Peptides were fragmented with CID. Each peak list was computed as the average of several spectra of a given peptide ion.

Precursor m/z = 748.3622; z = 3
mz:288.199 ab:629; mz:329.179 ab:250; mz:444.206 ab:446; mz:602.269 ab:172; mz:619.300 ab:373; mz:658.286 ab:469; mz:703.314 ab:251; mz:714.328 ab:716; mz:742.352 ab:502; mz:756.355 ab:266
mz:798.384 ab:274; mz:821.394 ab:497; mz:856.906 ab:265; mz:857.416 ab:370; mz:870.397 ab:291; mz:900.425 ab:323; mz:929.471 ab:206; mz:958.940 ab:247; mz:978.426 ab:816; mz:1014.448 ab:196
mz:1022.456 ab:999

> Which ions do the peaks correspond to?
288.199 y2, 619.300 y5, 756.355 y6, 870.397 y7, 714.328 y12++, 821.394 y14++, 856.906 y15++, 900.425 y16++, 1022.456 y18++, 329.179 b3, 444.206 b4, 602.269 b6, 703.314 b7, 929.471 b9, 978.426 b18++, 798.384 b8-H2O, 742.352 precursor-H2O+++, 857.416 y15++ isotope

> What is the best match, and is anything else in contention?
AKEDSATILGNLC(+57.02)NHSEDIR (confidence 99%)

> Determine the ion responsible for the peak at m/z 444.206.
For m/z 444.206, the assignment is b4: the first 4 residues (AKED), charge 1+.

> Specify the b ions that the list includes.
b3, b4, b6, b7, b9 and b18.

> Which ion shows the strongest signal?
The signal at m/z 1022.456 is annotated y18++: the last 18 residues (EDSATILGNLCNHSEDIR), charge 2+.

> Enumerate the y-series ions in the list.
y2, y5, y6, y7, y12, y14, y15, y16 and y18.